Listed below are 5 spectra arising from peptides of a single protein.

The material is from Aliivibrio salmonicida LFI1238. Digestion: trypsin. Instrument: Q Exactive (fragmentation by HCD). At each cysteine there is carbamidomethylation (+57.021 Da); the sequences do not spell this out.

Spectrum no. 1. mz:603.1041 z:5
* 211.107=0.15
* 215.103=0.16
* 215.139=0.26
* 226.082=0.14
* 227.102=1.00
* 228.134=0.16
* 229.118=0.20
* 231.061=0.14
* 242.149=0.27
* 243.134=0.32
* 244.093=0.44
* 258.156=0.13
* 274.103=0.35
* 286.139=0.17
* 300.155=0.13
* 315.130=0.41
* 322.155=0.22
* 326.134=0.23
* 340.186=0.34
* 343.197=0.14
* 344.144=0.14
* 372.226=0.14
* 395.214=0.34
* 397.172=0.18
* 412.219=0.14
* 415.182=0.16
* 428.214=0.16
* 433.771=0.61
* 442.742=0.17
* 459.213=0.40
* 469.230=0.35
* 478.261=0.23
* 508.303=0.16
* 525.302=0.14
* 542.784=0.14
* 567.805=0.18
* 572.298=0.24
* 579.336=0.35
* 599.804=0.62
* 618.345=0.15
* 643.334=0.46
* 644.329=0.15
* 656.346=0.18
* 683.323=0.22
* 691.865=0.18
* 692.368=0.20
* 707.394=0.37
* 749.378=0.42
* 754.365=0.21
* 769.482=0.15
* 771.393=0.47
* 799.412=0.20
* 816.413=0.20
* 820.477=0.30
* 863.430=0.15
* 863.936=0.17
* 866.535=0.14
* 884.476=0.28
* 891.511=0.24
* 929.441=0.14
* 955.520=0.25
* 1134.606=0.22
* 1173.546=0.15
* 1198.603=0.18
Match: GIATSLTGDMPEIEVDAINEALQALHM[Oxidation]R
P(correct): 99%
Matched peaks:
  322.155 y2
  459.213 y3
  572.298 y4
  643.334 y5
  771.393 y6
  884.476 y7
  442.742 y7^2
  955.520 y8
  478.261 y8^2
  542.784 y9^2
  1198.603 y10
  599.804 y10^2
  656.346 y11^2
  691.865 y12^2
  749.378 y13^2
  863.430 y15^2
  242.149 b3
  343.197 b4
  816.413 b9
  1173.546 b12
  258.156 y2-CH4SO
  395.214 y3-CH4SO
  508.303 y4-CH4SO
  579.336 y5-CH4SO
  707.394 y6-CH4SO
  754.365 y6-NH3
  820.477 y7-CH4SO
  891.511 y8-CH4SO
  1134.606 y10-CH4SO
  567.805 y10-CH4SO^2
  412.219 b5-H2O
  525.302 b6-H2O
  929.441 b10-H2O
  274.103 TGD internal
  286.139 VDA internal
  300.155 DAI internal
  315.130 NEA internal
  326.134 EVD-H2O internal
  340.186 PEI internal
  344.144 EVD internal
  415.182 EVDA internal
  428.214 AINE internal
  469.230 PEIE internal
  683.323 PEIEVD internal
  692.368 y12^2 isotope
  863.936 y15^2 isotope

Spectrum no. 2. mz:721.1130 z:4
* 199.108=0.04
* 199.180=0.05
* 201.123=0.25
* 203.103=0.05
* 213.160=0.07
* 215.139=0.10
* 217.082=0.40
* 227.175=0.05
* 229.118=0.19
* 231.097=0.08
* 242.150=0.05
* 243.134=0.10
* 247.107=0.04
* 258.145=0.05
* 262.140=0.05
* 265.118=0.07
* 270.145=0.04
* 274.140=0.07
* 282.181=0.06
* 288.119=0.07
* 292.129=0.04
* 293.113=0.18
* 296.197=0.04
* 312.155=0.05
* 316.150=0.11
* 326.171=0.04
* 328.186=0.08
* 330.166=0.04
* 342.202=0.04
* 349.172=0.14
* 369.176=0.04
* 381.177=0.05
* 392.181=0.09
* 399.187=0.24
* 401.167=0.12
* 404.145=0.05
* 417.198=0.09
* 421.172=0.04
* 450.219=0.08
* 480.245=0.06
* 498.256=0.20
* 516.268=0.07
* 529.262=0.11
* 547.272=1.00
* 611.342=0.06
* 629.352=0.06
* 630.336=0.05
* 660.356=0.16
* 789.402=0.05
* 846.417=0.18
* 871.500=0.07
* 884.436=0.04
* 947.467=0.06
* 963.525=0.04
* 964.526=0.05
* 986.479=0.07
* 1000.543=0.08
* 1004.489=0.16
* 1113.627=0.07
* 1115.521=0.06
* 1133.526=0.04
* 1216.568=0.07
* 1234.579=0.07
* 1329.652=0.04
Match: SEVTVLESGLQYEVLTEGTGEIPTSDK
P(correct): 99%
Matched peaks:
  262.140 y2
  349.172 y3
  450.219 y4
  547.272 y5
  274.140 y5^2
  660.356 y6
  789.402 y7
  846.417 y8
  947.467 y9
  1004.489 y10
  1133.526 y11
  1234.579 y12
  217.082 b2
  316.150 b3
  417.198 b4
  516.268 b5
  629.352 b6
  529.262 y5-H2O
  986.479 y10-H2O
  1115.521 y11-H2O
  1216.568 y12-H2O
  1329.652 y13-H2O
  399.187 b4-H2O
  498.256 b5-H2O
  611.342 b6-H2O
  884.436 b9-H2O
  199.108 PT internal
  201.123 VT internal
  203.103 TE-CO internal
  213.160 VL internal
  215.139 LT internal
  229.118 EV internal
  231.097 TE internal
  242.150 LQ internal
  243.134 LE internal
  258.145 SGL internal
  265.118 YE-CO internal
  288.119 TEG internal
  292.129 QY internal
  293.113 YE internal
  312.155 EVT-H2O internal
  330.166 EVT internal
  342.202 VLE internal
  392.181 YEV internal
  401.167 PTSD internal
  421.172 QYE internal

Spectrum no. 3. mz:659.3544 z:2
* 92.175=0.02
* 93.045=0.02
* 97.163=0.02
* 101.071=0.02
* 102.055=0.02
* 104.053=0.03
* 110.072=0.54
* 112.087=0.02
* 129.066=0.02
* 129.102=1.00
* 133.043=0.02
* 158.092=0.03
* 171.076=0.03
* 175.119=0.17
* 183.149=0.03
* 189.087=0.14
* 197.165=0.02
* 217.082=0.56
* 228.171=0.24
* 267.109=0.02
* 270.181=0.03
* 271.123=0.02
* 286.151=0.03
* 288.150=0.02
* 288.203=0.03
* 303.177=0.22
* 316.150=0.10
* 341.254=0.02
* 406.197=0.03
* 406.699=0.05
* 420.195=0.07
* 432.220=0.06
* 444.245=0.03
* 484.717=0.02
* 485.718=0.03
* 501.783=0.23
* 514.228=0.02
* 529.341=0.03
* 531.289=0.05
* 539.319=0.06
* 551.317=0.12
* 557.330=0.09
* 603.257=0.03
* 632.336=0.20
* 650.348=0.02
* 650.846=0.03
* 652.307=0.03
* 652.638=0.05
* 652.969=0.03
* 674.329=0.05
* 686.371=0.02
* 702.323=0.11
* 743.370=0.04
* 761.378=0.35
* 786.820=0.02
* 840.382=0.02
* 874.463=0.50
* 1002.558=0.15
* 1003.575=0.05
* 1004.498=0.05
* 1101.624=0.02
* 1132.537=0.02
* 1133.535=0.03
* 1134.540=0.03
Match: SEVKLETVEQR
P(correct): 99%
Matched peaks:
  175.119 y1
  303.177 y2
  432.220 y3
  531.289 y4
  632.336 y5
  761.378 y6
  874.463 y7
  1002.558 y8
  501.783 y8^2
  1101.624 y9
  551.317 y9^2
  217.082 b2
  316.150 b3
  444.245 b4
  557.330 b5
  686.371 b6
  158.092 y1-NH3
  286.151 y2-NH3
  743.370 y6-H2O
  539.319 b5-H2O
  189.087 a2
  650.348 prec-H2O^2
  650.846 prec-NH3^2
  228.171 VK internal
  341.254 VKL internal
  101.071 immonium Q
  102.055 immonium E
  112.087 immonium R-NH3

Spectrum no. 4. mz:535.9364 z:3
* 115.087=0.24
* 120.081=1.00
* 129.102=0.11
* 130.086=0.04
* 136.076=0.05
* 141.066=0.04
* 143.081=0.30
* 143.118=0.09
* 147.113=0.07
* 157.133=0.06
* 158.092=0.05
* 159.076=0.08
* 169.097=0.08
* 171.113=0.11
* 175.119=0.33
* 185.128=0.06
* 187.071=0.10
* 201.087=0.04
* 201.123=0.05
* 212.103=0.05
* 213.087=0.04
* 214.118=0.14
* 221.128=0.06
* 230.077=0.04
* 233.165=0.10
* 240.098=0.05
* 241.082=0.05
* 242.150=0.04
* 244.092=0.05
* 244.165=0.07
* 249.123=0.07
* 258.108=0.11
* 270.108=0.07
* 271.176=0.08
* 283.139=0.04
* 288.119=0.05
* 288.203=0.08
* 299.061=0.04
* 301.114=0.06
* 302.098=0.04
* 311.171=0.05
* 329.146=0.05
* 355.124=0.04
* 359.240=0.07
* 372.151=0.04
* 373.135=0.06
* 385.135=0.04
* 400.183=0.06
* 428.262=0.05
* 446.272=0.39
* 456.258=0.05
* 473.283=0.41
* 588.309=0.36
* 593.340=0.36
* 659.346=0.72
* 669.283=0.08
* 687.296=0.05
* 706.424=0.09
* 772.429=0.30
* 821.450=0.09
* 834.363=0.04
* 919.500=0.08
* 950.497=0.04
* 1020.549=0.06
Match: AAAADGETFLADNALR
P(correct): 99%
Matched peaks:
  175.119 y1
  288.203 y2
  359.240 y3
  473.283 y4
  588.309 y5
  659.346 y6
  772.429 y7
  919.500 y8
  1020.549 y9
  143.081 b2
  214.118 b3
  400.183 b5
  687.296 b8
  834.363 b9
  158.092 y1-NH3
  271.176 y2-NH3
  456.258 y4-NH3
  669.283 b8-H2O
  115.087 a2
  157.133 LA-CO internal
  159.076 AD-CO internal
  185.128 LA internal
  187.071 AD internal
  221.128 TF-CO internal
  230.077 DN internal
  244.092 ADG internal
  249.123 TF internal
  258.108 AAD internal
  270.108 GET-H2O internal
  288.119 GET internal
  301.114 ADN internal
  302.098 DGE internal
  329.146 AAAD internal
  372.151 ADNA internal
  373.135 ADGE internal
  120.081 immonium F
Probable co-eluting peptide: VAASAEQEDLFGTIR [z=3] - b2 171.113, b3 242.150, y4 446.272, y5 593.340, y6 706.424, y7 821.450, y8 950.497

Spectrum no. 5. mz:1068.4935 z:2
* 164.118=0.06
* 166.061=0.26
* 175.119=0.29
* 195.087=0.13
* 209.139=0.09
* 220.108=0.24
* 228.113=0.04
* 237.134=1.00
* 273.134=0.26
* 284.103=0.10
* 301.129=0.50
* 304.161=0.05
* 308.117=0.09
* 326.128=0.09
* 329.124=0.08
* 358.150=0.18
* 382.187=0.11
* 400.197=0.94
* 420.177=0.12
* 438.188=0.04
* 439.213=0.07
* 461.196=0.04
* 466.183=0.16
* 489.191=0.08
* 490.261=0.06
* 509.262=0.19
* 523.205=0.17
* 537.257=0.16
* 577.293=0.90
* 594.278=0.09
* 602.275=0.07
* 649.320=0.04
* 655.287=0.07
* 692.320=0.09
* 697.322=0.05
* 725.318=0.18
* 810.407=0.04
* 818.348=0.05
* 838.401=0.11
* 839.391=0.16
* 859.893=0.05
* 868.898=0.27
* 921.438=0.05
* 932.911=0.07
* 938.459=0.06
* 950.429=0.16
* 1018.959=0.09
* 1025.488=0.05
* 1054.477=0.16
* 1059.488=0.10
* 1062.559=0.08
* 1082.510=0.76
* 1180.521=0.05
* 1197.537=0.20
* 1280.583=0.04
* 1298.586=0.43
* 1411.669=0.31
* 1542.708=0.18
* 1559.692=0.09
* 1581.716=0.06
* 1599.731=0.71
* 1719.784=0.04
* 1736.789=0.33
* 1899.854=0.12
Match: VHYHGMLTDGSVFDSSVER
P(correct): 99%
Matched peaks:
  175.119 y1
  304.161 y2
  490.261 y4
  577.293 y5
  692.320 y6
  839.391 y7
  938.459 y8
  1025.488 y9
  1082.510 y10
  1197.537 y11
  1298.586 y12
  1411.669 y13
  1542.708 y14
  1599.731 y15
  1736.789 y16
  868.898 y16^2
  1899.854 y17
  950.429 y17^2
  1018.959 y18^2
  237.134 b2
  400.197 b3
  537.257 b4
  594.278 b5
  725.318 b6
  838.401 b7
  1054.477 b9
  1559.692 b14
  1280.583 y12-H2O
  1581.716 y15-H2O
  859.893 y16-H2O^2
  382.187 b3-H2O
  921.438 b8-H2O
  1180.521 b11-H2O
  209.139 a2
  509.262 a4
  697.322 a6
  810.407 a7
  1059.488 prec-H2O^2
  195.087 HG internal
  273.134 HY-CO internal
  301.129 HY internal
  326.128 HGM internal
  358.150 YHG internal
  438.188 HYH internal
  439.213 HGML internal
  489.191 YHGM internal

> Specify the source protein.
Peptidyl-prolyl cis-trans isomerase (fklB, B6ELM8).

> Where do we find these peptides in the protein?
SEVKLETVEQR (2-12), GIATSLTGDMPEIEVDAINEALQALHMR (41-68), AAAADGETFLADNALR (79-94), SEVTVLESGLQYEVLTEGTGEIPTSDK (95-121), VHYHGMLTDGSVFDSSVER (125-143).

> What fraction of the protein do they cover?
49%, that is 101 of 206 residues.